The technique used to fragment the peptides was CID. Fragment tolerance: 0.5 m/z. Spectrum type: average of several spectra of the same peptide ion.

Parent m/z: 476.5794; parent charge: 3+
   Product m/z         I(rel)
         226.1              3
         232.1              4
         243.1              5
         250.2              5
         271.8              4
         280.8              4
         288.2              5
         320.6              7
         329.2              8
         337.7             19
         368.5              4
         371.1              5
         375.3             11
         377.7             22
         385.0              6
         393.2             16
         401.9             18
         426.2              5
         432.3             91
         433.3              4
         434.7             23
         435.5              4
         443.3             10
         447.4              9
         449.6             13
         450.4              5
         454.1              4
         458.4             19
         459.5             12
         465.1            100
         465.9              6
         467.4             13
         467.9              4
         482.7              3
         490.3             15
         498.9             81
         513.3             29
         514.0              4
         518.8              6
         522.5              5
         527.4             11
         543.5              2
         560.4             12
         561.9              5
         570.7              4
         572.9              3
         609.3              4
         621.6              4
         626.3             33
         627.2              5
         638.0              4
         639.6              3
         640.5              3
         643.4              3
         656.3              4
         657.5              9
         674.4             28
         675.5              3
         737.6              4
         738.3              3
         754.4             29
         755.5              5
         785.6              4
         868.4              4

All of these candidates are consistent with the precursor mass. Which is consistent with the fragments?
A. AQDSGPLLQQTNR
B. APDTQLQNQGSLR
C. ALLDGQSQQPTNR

Answer: B

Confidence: 0.99
Assignments: 288.2: y(2), 337.7: y(6)^2+, 375.3: y(3), 377.7: b(7)^2+, 393.2: y(7)-NH3^2+ or y(7)-H2O^2+, 401.9: y(7)^2+, 432.3: y(4), 433.3: y(4) isotope, 434.7: b(8)^2+, 458.4: y(8)^2+, 498.9: b(9)^2+, 513.3: b(5), 522.5: y(9)^2+, 527.4: b(10)^2+, 560.4: y(5), 572.9: y(10)^2+, 626.3: b(6), 627.2: b(6) isotope, 674.4: y(6), 675.5: y(6) isotope, 754.4: b(7), 755.5: b(7) isotope, 868.4: b(8)